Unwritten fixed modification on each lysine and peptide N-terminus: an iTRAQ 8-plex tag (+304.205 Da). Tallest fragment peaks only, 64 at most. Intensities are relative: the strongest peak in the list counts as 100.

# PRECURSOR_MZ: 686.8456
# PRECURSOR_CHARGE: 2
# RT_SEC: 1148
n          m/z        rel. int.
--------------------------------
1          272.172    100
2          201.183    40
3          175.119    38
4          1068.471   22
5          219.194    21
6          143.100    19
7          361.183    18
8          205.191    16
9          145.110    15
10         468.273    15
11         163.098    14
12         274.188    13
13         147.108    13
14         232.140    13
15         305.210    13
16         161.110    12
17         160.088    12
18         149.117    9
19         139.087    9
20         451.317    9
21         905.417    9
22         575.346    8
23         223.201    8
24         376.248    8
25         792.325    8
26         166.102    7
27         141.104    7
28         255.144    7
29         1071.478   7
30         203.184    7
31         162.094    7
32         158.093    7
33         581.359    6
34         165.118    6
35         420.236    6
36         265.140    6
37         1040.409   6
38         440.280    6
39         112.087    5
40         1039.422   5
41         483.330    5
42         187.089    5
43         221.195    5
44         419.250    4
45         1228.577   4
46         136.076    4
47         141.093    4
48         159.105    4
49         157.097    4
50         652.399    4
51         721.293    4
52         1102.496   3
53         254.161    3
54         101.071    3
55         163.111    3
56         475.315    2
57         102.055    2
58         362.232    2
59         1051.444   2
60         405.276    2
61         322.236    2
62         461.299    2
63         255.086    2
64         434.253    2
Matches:
1. YLAMNDEGR (confidence 99%)
PTMs: only the fixed ones
Molecular formula: C51[13C]7H93N16[15N]O19S
Calculated monoisotopic mass: 1371.6760 Da
Error: +0.5 ppm
Backbone bonds with an ion: 6 of 8
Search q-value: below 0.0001
Residues whose order the peaks leave open: M4-D6
Assigned peaks: 175.119 y1, 232.140 y2, 361.183 y3, 721.293 y6, 792.325 y7, 905.417 y8, 468.273 b1, 581.359 b2, 652.399 b3, 158.093 y1-NH3, 440.280 a1, 102.055 imm E, 112.087 imm R-NH3, 136.076 imm Y, 305.210 whole tag

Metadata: The sample originates from Acanthochromis polyacanthus. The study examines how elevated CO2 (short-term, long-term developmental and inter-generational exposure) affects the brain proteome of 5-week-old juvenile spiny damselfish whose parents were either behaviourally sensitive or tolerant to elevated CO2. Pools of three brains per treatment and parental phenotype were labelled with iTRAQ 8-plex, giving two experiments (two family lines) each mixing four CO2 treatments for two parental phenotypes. The digestion used trypsin. Spectrometer: Q Exactive HF.